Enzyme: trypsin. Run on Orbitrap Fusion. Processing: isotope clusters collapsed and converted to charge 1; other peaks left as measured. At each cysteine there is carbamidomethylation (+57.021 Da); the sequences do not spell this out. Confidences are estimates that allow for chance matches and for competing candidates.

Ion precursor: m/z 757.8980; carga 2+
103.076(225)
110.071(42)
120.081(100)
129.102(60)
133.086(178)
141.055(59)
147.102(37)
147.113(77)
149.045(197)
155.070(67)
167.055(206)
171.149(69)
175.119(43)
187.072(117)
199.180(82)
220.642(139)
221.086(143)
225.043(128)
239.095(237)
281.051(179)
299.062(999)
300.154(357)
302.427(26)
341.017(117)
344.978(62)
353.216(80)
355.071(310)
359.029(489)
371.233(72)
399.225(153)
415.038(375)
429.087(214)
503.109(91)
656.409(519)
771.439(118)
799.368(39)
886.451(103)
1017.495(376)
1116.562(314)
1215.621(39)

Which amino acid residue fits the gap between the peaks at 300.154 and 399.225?
The two peaks differ by 99.071; this matches valine (V), residue mass 99.068.

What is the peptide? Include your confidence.
EGLVVMDDPASILR
Certainty: 0.99

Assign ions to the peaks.
175.119: y1 | 187.072: b2 | 300.154: b3 | 399.225: b4 | 656.409: y6 | 771.439: y7 | 886.451: y8 | 1017.495: y9 | 1116.562: y10 | 1215.621: y11

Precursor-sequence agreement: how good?
Calc. m/z 757.8978, error +0.3 ppm.

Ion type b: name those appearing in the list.
b2, b3 and b4.